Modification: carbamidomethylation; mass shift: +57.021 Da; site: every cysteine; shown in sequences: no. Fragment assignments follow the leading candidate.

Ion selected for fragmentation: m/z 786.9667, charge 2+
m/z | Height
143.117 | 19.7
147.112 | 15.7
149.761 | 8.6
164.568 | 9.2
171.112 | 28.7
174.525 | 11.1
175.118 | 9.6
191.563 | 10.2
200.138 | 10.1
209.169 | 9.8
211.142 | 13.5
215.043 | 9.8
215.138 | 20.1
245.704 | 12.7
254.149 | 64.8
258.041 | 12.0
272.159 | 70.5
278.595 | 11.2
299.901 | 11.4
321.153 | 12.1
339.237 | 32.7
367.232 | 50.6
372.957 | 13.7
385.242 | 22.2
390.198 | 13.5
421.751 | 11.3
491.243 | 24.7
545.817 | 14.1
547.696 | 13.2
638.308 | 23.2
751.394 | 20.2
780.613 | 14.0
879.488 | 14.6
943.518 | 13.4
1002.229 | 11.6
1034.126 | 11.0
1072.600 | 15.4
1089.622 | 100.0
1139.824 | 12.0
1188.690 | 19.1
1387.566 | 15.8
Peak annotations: a2 = 143.12, y1 = 147.11, b2 = 171.11, internal-PL = 211.14, internal-LT = 215.14, b3-18 = 254.15, b3 = 272.16, internal-PLK = 339.24, b4-18 = 367.23, b4 = 385.24, y3 = 390.20, y4 = 491.24, y5 = 638.31, y6 = 751.39, y7 = 879.49, y9-17 = 1072.60, y9 = 1089.62, y10 = 1188.69
Suggested sequence: GLTIVPLKLFTNEK - 99%
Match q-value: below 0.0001 | Protein match: SsrA-binding protein (smpB, A5FEB8) | Residues: 99-112 | Protein's organism: Flavobacterium johnsoniae | Neutral mass: 1571.919 Da | Stretches of unproven order: G1-L2, P6-L7, N12-E13

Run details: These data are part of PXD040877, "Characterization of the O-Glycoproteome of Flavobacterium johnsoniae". Sample species: Flavobacterium johnsoniae UW101. Cleavage enzyme: trypsin. Instrument of acquisition: Orbitrap Fusion Lumos.